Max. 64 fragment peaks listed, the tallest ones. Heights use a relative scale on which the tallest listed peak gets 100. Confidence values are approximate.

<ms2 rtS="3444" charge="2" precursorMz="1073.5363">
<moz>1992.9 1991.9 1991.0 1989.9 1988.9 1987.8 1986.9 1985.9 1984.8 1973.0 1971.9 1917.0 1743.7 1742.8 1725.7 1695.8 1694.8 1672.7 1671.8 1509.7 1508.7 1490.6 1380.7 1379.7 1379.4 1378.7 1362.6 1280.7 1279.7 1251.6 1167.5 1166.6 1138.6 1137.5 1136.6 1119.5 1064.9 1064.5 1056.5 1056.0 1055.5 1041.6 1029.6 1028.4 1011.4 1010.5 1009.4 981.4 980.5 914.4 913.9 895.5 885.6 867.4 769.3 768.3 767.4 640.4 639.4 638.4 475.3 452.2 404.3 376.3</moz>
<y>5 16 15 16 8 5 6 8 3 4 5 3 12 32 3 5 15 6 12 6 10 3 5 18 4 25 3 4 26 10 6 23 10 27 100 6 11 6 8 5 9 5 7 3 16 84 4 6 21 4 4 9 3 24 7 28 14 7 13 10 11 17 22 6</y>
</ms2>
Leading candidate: [+304.2071]-VAYEQDGVIVSNDNYR (very high, 99%)
PTMs: a TMTpro tag on the N-terminus
Chemical formula: C87[13C]7H145N23[15N]2O32
Monoisotopic mass: 2145.0663 Da
Bonds covered: 11 of 15
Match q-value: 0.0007
Protein: Probable ribonuclease ZC3H12D (ZC3H12D, A2A288)
Order taken from the database: G7-V8, S11-D13, N14-Y15
Identified fragments: y_3 452.2, y_6 768.3, y_7 867.4, y_8 980.5, y_10 1136.6, y_11 1251.6, y_13 1508.7, y_14 1671.8, y_15 1742.8, b_1 404.3, b_2 475.3, b_3 638.4, b_4 767.4, b_5 895.5, b_6 1010.5, b_8 1166.6, b_9 1279.7, b_10 1378.7, b_13 1694.8, b_15 1971.9, y_10-NH3 1119.5, y_12-NH3 1362.6, y_13-H2O 1490.6, y_15-NH3 1725.7, a_1 376.3, p-H2O++ 1064.5, y_6 13C 769.3, y_8 13C 981.4, b_6 13C 1011.4, y_10 13C 1137.5, b_8 13C 1167.5, b_9 13C 1280.7, y_13 13C 1509.7, y_14 13C 1672.7, b_13 13C 1695.8, y_15 13C 1743.7, b_15 13C 1973.0

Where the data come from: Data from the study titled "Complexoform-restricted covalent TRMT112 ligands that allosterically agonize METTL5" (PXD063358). The sample derives from Homo sapiens. Sample conditions: strain: Ramos; material: cells; extract: streptavidin enrichment of probe-labelled proteins (protein-directed ABPP); method: TMT multiplex, MS3, Orbitrap; multiplexed conditions: DMSO or competitors FWG-1A, FWG-1B, FWG-2A, FWG-2B (50 µM, 3 h) followed by alkyne probes FWG-3A, FWG-3B, FWG-4A, FWG-4B (10 µM, 1 h); fraction: 05. The peptides come from proteins digested with trypsin. The spectra were recorded with CID fragmentation. Expect fragment mass errors of up to 0.5 m/z.